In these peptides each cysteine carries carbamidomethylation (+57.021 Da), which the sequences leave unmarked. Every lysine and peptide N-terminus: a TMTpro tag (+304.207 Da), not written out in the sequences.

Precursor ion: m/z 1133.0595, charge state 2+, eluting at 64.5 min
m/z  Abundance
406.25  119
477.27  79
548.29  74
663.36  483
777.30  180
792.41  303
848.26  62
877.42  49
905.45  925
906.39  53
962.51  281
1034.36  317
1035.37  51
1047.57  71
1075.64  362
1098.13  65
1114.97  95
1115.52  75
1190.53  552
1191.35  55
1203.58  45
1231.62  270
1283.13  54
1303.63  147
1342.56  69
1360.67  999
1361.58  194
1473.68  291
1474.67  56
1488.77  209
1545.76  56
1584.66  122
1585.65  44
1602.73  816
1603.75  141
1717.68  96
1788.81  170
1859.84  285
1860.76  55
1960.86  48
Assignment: TAADELGLGVEGAGNAECAR [near certain]
Modifications: only the fixed ones; Monoisotopic mass: 2264.1028 Da; Mass error: +0.7 ppm; Intensity explained: 93%; Bond coverage: 11 of 19; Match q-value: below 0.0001; Protein: NADPH-dependent F420 reductase (KY5_2261c, A0A291Q6D1); Protein positions: 70-89; Neutral mass: 2264.104 Da; Order taken from the database: L6-G7, G9-V10, E11-G12, N15-R20
Fragment annotation: 406.25 = b1 or y3 | 477.27 = b2 | 548.29 = b3 | 663.36 = b4 | 777.30 = y7 | 792.41 = b5 | 848.26 = y8 | 877.42 = a6 | 905.45 = b6 or y9 | 962.51 = b7 | 1034.36 = y10 | 1035.37 = y10 M+1 | 1047.57 = a8 | 1075.64 = b8 | 1115.52 = y11-H2O | 1190.53 = y12 | 1191.35 = y12 M+1 | 1203.58 = a10 | 1231.62 = b10 | 1303.63 = y13 | 1342.56 = y14-H2O | 1360.67 = y14 or b11 | 1473.68 = y15 | 1474.67 = y15 M+1 | 1488.77 = b13 | 1545.76 = b14 | 1584.66 = y16-H2O | 1602.73 = y16 | 1603.75 = y16 M+1 | 1717.68 = y17 | 1788.81 = y18 | 1859.84 = y19 | 1860.76 = y19 M+1

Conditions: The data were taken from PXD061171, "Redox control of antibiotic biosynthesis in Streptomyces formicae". Organism of origin: Streptomyces formicae. Proteolysis was carried out with trypsin. MS instrument: Orbitrap Eclipse | fragmentation: CID. Expect fragment mass errors of up to 0.5 m/z.